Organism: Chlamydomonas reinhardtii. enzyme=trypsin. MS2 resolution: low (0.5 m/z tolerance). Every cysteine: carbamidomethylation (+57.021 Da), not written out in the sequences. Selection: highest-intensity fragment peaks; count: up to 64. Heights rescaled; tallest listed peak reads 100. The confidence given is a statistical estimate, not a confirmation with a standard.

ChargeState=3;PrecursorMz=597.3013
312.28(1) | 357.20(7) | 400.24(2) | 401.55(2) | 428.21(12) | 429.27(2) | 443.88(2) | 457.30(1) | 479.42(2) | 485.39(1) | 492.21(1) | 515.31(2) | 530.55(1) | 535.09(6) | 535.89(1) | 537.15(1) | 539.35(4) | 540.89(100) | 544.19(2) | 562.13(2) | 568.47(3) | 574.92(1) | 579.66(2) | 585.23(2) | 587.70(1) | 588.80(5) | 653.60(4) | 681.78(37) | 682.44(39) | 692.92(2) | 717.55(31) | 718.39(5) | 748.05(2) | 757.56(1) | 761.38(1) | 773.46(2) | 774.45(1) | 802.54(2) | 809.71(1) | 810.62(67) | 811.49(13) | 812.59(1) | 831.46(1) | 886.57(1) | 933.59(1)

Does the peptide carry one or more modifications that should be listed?
No modifications to list.

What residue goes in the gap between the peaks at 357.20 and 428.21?
Gap 71.01: alanine (A), residue mass 71.04.

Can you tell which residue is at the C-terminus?
Lysine, i.e. K.

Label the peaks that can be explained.
m/z 588.80: y9++
m/z 653.60: y10++
m/z 681.78: y11++
m/z 717.55: y12++
m/z 810.62: y13++
m/z 540.89: y13+++
m/z 357.20: b3
m/z 428.21: b4
m/z 400.24: a4
m/z 429.27: b4 M+1

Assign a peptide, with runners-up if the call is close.
* GIWAGEFQVPSEWRK (confident, 99%)

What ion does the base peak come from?
It is y13+++ at m/z 540.89: the last 13 residues (WAGEFQVPSEWRK), charge 3+.

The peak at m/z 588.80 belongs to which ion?
Peak m/z 588.80 -> y9++: the last 9 residues (FQVPSEWRK), charge 2+.

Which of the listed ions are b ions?
b3 and b4.